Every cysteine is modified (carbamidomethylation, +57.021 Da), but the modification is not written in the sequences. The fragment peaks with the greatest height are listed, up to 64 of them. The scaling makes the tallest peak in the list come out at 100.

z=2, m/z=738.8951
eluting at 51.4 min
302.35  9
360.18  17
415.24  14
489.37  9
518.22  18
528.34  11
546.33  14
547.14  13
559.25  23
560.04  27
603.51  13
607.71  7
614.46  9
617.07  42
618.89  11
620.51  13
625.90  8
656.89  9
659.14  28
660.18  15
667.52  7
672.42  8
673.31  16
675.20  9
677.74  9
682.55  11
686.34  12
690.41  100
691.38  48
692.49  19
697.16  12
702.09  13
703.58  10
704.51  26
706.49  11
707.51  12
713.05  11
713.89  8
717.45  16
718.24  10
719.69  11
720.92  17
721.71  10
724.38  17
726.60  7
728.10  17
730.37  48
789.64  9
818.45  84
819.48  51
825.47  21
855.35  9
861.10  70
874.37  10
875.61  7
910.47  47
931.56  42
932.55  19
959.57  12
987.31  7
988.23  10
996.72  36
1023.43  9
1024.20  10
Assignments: 302.35 y6²⁺ | 360.18 b3 | 489.37 y5 | 518.22 a4 | 546.33 b4 | 617.07 y11²⁺ | 672.42 y7-H2O | 673.31 y7-NH3 or y12²⁺ | 690.41 y7 | 691.38 y7 13C | 730.37 precursor-H2O²⁺ | 818.45 y8 | 819.48 y8 13C | 874.37 b7 | 931.56 y9 | 932.55 y9 13C
Putative peptide: MLDWLKSNTAAAR (99%)
Theoretical neutral mass: 1475.7555 Da; Precursor mass error: +13.6 ppm; Explained intensity: 43%; Bond coverage: 7 of 12; Residues the ladder does not order: M1-L2, T9-R13

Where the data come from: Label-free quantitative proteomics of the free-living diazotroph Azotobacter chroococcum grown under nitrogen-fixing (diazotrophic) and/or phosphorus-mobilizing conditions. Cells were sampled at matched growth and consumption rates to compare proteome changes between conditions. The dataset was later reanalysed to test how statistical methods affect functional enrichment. The sample: organism: Azotobacter chroococcum; strain: NCIMB 8003; material: cells. The sample was digested using trypsin. Setup: Orbitrap Fusion, CID. Low-resolution MS/MS; allow 0.5 m/z on fragment masses.